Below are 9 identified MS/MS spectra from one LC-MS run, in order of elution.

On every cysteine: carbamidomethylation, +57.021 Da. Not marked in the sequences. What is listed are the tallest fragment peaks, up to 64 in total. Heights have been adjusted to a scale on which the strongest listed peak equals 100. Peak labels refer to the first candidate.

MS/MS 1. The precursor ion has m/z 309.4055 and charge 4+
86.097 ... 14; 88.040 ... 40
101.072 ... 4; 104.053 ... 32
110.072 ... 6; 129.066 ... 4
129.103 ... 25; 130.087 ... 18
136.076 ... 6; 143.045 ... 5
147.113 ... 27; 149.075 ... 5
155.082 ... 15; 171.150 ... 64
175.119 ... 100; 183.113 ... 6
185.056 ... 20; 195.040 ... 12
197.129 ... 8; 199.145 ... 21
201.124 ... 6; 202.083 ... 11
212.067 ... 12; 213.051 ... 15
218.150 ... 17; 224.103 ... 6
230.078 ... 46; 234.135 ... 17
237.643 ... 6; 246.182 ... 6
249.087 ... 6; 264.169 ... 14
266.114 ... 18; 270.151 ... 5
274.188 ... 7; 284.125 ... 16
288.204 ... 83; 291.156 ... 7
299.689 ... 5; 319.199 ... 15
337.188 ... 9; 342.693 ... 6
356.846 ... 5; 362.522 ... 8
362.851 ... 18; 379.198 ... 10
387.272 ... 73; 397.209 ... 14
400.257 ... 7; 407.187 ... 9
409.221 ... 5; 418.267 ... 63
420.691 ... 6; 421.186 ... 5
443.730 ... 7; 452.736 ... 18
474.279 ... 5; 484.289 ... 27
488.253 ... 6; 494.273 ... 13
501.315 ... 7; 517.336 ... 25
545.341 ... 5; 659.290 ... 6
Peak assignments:
88.040 → immonium D
104.053 → immonium M
147.113 → y1
129.103 → y1-18
130.087 → y1-17
452.736 → y7^2+
443.730 → y7-18^2+
110.072 → immonium H
246.182 → y2
488.253 → y8^2+
136.076 → immonium Y
409.221 → y6^2+
101.072 → immonium Q
Possible peptides:
* MQASYRDHVK, very likely, 90%
Modified residues: none; Calculated monoisotopic mass: 1233.5924 Da; Backbone bonds with an ion: 5 of 9; Species: Mus musculus

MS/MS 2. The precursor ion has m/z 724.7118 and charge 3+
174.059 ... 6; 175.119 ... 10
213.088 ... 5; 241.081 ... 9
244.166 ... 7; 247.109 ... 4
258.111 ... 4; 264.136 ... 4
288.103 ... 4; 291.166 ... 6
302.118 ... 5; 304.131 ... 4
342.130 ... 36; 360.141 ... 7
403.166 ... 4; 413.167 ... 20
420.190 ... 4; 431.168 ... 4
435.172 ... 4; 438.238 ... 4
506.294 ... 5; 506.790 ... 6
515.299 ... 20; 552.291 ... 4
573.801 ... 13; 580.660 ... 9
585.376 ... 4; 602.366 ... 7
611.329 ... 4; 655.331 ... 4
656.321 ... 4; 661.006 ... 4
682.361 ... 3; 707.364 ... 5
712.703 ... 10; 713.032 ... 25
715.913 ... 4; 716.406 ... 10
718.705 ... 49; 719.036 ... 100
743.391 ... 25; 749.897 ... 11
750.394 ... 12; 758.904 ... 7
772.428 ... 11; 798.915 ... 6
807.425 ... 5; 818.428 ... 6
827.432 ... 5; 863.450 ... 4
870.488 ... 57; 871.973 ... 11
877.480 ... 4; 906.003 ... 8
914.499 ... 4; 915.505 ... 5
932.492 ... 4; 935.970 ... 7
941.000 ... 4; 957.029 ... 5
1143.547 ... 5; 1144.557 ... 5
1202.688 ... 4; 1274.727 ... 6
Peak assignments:
719.036 → p-17^3+
718.705 → p-18^3+
515.299 → y9^2+
750.394 → y14-17^2+
749.897 → y14-18^2+
175.119 → y1
758.904 → y14^2+
602.366 → y6
818.428 → y15-18^2+
506.790 → y9-17^2+
506.294 → y9-18^2+
827.432 → y15^2+
403.166 → b3-17
941.000 → y17^2+
420.190 → b3
932.492 → y17-17^2+
264.136 → a2
656.321 → b5
Possible peptides:
* QYQVHPAFGDRRDGVISAR, very likely, 90%
Modified residues: none; Calculated monoisotopic mass: 2171.0984 Da; Backbone bonds with an ion: 7 of 18; Species: Mus musculus

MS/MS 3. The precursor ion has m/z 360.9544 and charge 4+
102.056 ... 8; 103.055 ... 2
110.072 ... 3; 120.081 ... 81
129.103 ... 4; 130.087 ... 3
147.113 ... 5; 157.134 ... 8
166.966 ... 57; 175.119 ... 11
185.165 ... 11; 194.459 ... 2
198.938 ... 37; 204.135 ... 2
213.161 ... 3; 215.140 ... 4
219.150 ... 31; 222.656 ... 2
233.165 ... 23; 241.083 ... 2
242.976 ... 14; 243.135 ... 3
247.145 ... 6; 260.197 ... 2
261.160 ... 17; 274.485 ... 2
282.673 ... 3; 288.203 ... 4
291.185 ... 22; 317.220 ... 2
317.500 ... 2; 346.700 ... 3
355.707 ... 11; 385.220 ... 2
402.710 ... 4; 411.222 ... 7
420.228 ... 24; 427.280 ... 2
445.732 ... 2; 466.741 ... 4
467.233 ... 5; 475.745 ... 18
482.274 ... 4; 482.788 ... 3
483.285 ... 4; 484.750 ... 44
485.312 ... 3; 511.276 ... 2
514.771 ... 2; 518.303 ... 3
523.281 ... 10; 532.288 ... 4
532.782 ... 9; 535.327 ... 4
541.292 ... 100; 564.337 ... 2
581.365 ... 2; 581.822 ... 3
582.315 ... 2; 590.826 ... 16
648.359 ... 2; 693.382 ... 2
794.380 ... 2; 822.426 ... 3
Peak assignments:
541.292 → y8^2+
120.081 → immonium F
484.750 → y7^2+
219.150 → FV-28 internal
420.228 → y6^2+
233.165 → a2
291.185 → y4^2+
475.745 → y7-18^2+
261.160 → b2
590.826 → y9^2+
175.119 → y1
355.707 → y5^2+
185.165 → VL-28 internal
532.782 → y8-17^2+
102.056 → immonium E
411.222 → y6-18^2+
247.145 → FV internal
215.140 → LE-28 internal
288.203 → y2
532.288 → y8-18^2+
213.161 → VL internal
110.072 → immonium H
243.135 → LE internal
346.700 → y5-18^2+
822.426 → y6-17
581.822 → y9-18^2+
282.673 → y4-17^2+
194.459 → y4^3+
564.337 → y4-17
581.365 → y4
427.280 → y3-17
582.315 → y9-17^2+
693.382 → y5-17
222.656 → y3^2+
Possible peptides:
* LFVLEEEHRIR, near certain, 99%
Modified residues: none; Calculated monoisotopic mass: 1439.7885 Da; Backbone bonds with an ion: 9 of 10; Species: Mus musculus

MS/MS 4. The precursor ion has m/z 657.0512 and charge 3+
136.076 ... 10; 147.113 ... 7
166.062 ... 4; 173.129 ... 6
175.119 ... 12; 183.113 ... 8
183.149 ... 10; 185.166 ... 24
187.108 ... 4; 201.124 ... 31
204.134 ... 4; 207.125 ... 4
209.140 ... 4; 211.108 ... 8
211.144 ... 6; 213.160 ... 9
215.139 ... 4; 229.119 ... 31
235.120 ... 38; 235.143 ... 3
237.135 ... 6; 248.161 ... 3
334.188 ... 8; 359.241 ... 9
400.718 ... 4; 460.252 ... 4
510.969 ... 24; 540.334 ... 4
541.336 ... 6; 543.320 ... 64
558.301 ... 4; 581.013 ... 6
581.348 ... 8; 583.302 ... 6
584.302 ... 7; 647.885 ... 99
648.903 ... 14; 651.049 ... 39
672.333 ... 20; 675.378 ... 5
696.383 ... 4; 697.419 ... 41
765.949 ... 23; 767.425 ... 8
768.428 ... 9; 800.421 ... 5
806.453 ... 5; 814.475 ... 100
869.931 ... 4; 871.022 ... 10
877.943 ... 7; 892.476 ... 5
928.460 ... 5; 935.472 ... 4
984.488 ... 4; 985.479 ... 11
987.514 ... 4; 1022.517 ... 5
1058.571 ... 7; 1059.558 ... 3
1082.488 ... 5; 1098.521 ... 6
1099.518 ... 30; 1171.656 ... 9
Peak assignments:
814.475 → y14^2+
647.885 → y11^2+
543.320 → y14^3+
697.419 → y12^2+
651.049 → p-18^3+
235.120 → PH internal
229.119 → b2
201.124 → a2
765.949 → y13^2+
175.119 → y1
871.022 → y15^2+
183.149 → LP-28 internal
359.241 → y3
334.188 → PHV internal
581.348 → y15^3+ M+1
211.108 → b2-18
581.013 → y15^3+
211.144 → LP internal
237.135 → HV internal
675.378 → b6
209.140 → HV-28 internal
558.301 → b5-18
207.125 → PH-28 internal
Possible peptides:
* EVLPHVPLNVIQRDLAR, very likely, 90%
Modified residues: none; Calculated monoisotopic mass: 1968.1269 Da; Backbone bonds with an ion: 7 of 16; Species: Mus musculus
Another precursor seems to contribute: LVNGCALNFFR, 2+, precursor 655.84. Ions: b2 213.160, y4 583.302, y5 696.383, y6 767.425, y9 1098.521

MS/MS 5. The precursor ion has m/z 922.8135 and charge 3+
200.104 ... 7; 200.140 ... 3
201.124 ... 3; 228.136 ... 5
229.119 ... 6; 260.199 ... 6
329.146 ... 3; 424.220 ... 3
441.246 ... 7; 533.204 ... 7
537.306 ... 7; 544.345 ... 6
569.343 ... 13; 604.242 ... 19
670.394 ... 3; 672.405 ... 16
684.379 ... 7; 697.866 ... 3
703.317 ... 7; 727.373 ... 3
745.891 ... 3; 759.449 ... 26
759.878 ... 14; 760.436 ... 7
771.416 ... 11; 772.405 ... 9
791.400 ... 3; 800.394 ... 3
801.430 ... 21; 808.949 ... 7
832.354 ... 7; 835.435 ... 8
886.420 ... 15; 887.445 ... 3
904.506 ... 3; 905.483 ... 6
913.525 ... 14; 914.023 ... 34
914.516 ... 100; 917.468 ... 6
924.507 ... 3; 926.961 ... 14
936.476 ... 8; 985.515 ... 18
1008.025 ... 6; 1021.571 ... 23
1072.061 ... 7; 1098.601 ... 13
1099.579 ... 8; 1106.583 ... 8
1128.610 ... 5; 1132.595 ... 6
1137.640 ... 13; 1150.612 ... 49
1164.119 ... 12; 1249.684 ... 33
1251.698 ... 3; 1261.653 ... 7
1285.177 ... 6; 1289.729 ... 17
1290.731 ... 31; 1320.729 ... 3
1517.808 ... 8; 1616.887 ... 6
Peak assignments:
914.516 → b8
1150.612 → y11
1249.684 → y12
1021.571 → y10
801.430 → b7
604.242 → PSSM(+15.99)NA internal
672.405 → y7
926.961 → y18^2+
569.343 → b5
1098.601 → b10
1517.808 → y15-64
533.204 → PSSM(+15.99)N internal
260.199 → y2
1132.595 → y11-18
905.483 → y9-17
544.345 → y5
229.119 → VE internal
670.394 → b6
201.124 → VE-28 internal
1320.729 → y13
791.400 → y15^2+
800.394 → b15-17^2+
Possible peptides:
* ADRIITMLPSSM(+15.99)NAVEVYSGANGILK, near certain, 99%
Modified residues: oxidation on M12; Calculated monoisotopic mass: 2765.4092 Da; Backbone bonds with an ion: 13 of 25; Species: Mus musculus

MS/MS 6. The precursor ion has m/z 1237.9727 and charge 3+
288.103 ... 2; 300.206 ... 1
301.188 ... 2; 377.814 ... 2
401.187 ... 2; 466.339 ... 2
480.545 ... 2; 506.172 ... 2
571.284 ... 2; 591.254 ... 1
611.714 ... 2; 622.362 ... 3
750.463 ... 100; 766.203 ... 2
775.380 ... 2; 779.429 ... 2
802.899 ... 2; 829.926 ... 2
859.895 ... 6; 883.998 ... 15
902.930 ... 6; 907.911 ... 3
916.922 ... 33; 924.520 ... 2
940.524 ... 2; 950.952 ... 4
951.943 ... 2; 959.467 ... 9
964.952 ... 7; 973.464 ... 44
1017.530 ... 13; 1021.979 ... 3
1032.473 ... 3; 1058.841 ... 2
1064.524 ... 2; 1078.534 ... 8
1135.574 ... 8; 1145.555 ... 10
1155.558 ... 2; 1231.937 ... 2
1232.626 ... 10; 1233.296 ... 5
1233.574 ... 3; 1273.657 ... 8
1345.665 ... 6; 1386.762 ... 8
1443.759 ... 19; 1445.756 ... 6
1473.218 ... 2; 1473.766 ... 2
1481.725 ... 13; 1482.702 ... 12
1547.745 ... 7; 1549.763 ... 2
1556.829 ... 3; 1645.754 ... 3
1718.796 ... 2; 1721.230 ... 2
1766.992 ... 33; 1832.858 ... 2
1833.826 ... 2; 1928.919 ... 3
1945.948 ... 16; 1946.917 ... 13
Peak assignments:
750.463 → y7
973.464 → b18^2+
916.922 → b17^2+
1766.992 → y17
1443.759 → y14
1945.948 → b18
883.998 → y17^2+
1481.725 → b28^2+
1145.555 → b10
1078.534 → b20^2+
1273.657 → y12
1547.745 → b14
964.952 → b18-17^2+
859.895 → b16^2+
1345.665 → b12
1556.829 → y15
1021.979 → b19^2+
907.911 → b17-18^2+
1032.473 → b9
1928.919 → b18-17
1832.858 → b17
301.188 → y3
1473.218 → b28-17^2+
401.187 → b3
1718.796 → b16
288.103 → b2
Possible peptides:
* (+42.01)-MNLSAAHHQISLSDGNNIPLIGLGTYSDPRPVPGK, very likely, 90%
Modified residues: acetylation on the N-terminus; Calculated monoisotopic mass: 3710.8839 Da; Backbone bonds with an ion: 15 of 34; Species: Mus musculus

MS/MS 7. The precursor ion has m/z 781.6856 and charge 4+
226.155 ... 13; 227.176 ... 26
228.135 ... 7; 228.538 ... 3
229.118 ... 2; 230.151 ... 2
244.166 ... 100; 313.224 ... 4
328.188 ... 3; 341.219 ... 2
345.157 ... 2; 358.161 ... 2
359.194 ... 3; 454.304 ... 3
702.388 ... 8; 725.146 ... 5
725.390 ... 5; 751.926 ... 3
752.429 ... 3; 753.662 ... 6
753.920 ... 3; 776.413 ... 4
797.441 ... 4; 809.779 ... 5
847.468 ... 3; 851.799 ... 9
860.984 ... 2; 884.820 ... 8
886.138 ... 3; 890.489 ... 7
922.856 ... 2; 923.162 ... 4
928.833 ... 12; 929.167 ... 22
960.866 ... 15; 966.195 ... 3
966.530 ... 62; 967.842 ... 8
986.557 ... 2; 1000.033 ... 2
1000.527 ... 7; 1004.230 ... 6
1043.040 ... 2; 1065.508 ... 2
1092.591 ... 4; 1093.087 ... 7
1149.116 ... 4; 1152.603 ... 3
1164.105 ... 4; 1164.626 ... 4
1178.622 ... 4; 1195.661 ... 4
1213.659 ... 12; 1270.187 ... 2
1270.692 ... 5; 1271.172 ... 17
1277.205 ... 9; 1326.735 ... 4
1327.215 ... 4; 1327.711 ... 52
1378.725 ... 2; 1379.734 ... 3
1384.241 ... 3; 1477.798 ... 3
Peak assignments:
244.166 → y2
966.530 → y25^3+
227.176 → b2
929.167 → y24^3+ M+1
960.866 → b25^3+
226.155 → y2-18
928.833 → y24^3+
1277.205 → b22^2+
851.799 → b22^3+
884.820 → b23^3+
702.388 → b12^2+
228.135 → VQ internal
890.489 → y23^3+
1004.230 → y26^3+
725.146 → y25^4+
1270.692 → y22^2+
809.779 → y21^3+
1164.626 → y20^2+
1195.661 → b21^2+
1326.735 → b23^2+
797.441 → b21^3+
752.429 → b13^2+ M+1
328.188 → VLD internal
1384.241 → y24-17^2+
359.194 → y3
751.926 → b13^2+
847.468 → y22^3+
1152.603 → y10
229.118 → LD internal
358.161 → LDE internal
860.984 → y15^2+
986.557 → b17^2+
341.219 → LVQ internal
Possible peptides:
* IILDELVQRGHEVTVLRPSAYYVLDPK, near certain, 99%
Modified residues: none; Calculated monoisotopic mass: 3122.7128 Da; Backbone bonds with an ion: 15 of 26

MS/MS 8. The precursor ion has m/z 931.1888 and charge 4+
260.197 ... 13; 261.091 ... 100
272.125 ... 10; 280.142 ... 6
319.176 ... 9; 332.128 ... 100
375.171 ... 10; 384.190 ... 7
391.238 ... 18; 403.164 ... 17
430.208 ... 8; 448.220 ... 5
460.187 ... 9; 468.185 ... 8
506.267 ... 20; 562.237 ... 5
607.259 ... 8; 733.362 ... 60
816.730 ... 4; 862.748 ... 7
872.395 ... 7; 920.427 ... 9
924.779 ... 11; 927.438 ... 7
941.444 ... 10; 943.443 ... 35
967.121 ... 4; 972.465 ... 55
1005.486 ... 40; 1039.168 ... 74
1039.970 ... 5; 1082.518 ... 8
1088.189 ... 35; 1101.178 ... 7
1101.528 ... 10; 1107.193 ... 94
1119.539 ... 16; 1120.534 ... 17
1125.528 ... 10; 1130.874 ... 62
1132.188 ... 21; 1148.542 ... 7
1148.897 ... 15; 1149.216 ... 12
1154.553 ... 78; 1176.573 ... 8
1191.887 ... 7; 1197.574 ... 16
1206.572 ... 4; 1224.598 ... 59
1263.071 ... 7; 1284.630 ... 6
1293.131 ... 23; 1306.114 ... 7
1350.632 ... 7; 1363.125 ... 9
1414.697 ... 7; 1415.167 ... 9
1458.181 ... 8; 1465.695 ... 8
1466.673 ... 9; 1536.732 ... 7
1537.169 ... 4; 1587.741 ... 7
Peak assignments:
261.091 → b2
332.128 → b3
1107.193 → y31^3+
1154.553 → y33^3+
1039.168 → y29^3+
1130.874 → y32^3+
733.362 → y13^2+
1224.598 → y22^2+
972.465 → y27^3+
1005.486 → y28^3+
1088.189 → y30^3+
943.443 → y26^3+
1293.131 → y23^2+
506.267 → y4
391.238 → y3
403.164 → b4
1119.539 → y20^2+
1197.574 → y34^3+
260.197 → y2
272.125 → EAA internal
375.171 → a4
941.444 → y17^2+
460.187 → b5
1466.673 → b15-18
1458.181 → y27^2+
1465.695 → y13
607.259 → b6
1350.632 → y24^2+
1284.630 → y23-17^2+
967.121 → b28^3+
816.730 → y22^3+
Possible peptides:
* MEAAGFTVSGADHPICPVMLGDARLSSQMADDMLK, near certain, 99%
Modified residues: only the fixed ones; Calculated monoisotopic mass: 3720.7078 Da; Backbone bonds with an ion: 19 of 34; Species: Mus musculus

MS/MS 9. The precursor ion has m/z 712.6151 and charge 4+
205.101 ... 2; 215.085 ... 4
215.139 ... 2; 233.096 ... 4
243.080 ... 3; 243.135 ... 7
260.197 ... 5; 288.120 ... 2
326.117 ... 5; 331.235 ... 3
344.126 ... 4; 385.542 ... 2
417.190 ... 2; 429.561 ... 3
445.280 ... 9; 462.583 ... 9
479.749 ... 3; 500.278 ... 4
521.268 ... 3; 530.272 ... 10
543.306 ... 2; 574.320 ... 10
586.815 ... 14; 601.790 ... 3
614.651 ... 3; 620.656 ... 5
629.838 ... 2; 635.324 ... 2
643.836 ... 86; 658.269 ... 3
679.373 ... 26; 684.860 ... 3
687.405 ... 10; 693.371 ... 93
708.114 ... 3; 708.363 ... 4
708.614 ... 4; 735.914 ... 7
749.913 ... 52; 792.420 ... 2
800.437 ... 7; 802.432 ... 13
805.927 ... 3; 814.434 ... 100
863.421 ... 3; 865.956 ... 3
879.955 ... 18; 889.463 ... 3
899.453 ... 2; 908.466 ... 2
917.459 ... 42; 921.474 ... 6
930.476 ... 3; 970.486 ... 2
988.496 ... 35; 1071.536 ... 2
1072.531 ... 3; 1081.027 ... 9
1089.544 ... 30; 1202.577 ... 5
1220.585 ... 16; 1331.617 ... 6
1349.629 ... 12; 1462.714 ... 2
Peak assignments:
814.434 → b15^2+
693.371 → b13^2+
643.836 → b12^2+
749.913 → b14^2+
917.459 → y8
988.496 → y9
1089.544 → y10
879.955 → b16^2+
1220.585 → y11
586.815 → b11^2+
802.432 → y7
1349.629 → y12
687.405 → y6
574.320 → y5
530.272 → b10^2+
1081.027 → b20^2+
445.280 → y4
462.583 → b13^3+
243.135 → LE internal
921.474 → b17-18^2+
1331.617 → y12-18
1202.577 → y11-18
620.656 → b17^3+
260.197 → y2
708.363 → p-17^4+
500.278 → b14^3+
233.096 → MT internal
708.614 → p-17^4+ M+1
215.085 → MT-18 internal
521.268 → b10-18^2+
863.421 → b24^3+
429.561 → b12^3+
331.235 → y3
479.749 → b9^2+
930.476 → b17^2+
601.790 → y11-18^2+
684.860 → b13-17^2+
708.114 → p-18^4+
805.927 → b15-17^2+
205.101 → MT-28 internal
635.324 → b12-17^2+
899.453 → y8-18
417.190 → b3
1071.536 → y10-18
970.486 → y9-18
1462.714 → y13
215.139 → TL internal
288.120 → TAD internal
Possible peptides:
* RMETRGAGVTLNVLEMTADDLENALK, near certain, 99%
Modified residues: none; Calculated monoisotopic mass: 2846.4266 Da; Backbone bonds with an ion: 17 of 25

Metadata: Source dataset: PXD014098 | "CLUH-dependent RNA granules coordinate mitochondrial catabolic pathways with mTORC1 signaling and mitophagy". The material is from Mus musculus. Recorded for this sample: material: primary hepatocytes; genotype: liver-specific Cluh knockout. Proteins were cut into peptides with trypsin. Acquisition details: instrument Q Exactive, fragmentation HCD.